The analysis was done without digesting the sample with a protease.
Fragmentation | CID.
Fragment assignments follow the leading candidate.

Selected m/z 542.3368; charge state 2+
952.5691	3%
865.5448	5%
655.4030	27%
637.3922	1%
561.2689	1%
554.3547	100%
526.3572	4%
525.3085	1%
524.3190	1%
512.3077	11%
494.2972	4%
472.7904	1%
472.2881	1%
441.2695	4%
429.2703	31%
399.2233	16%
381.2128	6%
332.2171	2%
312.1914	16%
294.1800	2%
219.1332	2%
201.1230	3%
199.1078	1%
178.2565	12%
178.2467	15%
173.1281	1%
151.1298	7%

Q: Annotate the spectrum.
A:
- 199.1078: internal TP
- 201.1230: y2-H2O
- 219.1332: y2
- 294.1800: internal TPL-H2O
- 312.1914: internal TPL
- 332.2171: y3
- 399.2233: internal TPLS
- 429.2703: y4
- 441.2695: internal LLDV
- 512.3077: y5-H2O
- 526.3572: a5
- 554.3547: b5
- 637.3922: b6-H2O
- 655.4030: b6
- 865.5448: b8
- 952.5691: b9

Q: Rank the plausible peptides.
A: LLLDVTPLSL, 98%